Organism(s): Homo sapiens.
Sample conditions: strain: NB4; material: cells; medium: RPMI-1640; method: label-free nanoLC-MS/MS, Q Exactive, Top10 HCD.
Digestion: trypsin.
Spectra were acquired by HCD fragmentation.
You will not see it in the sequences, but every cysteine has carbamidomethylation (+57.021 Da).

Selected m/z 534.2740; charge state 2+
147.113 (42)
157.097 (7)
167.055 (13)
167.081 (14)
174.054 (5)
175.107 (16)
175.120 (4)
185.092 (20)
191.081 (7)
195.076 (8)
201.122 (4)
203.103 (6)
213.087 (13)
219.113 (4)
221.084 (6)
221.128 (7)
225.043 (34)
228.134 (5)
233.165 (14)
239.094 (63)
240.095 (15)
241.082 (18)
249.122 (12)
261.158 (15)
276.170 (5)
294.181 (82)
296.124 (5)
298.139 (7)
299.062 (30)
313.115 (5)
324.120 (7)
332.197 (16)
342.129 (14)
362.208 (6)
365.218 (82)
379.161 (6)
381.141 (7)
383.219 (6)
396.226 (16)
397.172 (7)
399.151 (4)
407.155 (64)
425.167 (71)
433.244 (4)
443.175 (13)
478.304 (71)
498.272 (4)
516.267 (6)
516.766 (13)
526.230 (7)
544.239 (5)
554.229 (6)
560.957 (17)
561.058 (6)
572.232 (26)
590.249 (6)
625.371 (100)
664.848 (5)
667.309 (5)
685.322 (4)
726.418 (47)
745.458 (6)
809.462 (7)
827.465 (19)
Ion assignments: y1 +K = 147.113; y2 +F = 294.181; y3 +A = 365.218; y4 +L = 478.304; y5 +F = 625.371; y6 +T = 726.418; y7 +T = 827.465; b2 +[-17.0265]-QE = 241.082; b3 +T = 342.129; b4 +T = 443.175; b5 +F = 590.249; y2-H2O = 276.170; y7-H2O = 809.462; b3-H2O = 324.120; b4-H2O = 425.167; b5-H2O = 572.232; b6-H2O = 685.322; a2 = 213.087; TT-CO internal = 175.107; TT-H2O internal = 185.092; TT internal = 203.103; AF internal = 219.113; TF-CO internal = 221.128; FL-CO internal = 233.165; TF internal = 249.122; FL internal = 261.158; FLA internal = 332.197; TFL internal = 362.208; TFLA internal = 433.244
Putative peptide: [-17.0265]-QETTFLAFK [secure]
Precursor error: -0.1 ppm
Source protein: Integrator complex subunit 12 (INTS12, Q96CB8)
Residues: 255-263
Organism: Homo sapiens
Precursor neutral mass: 1066.533 Da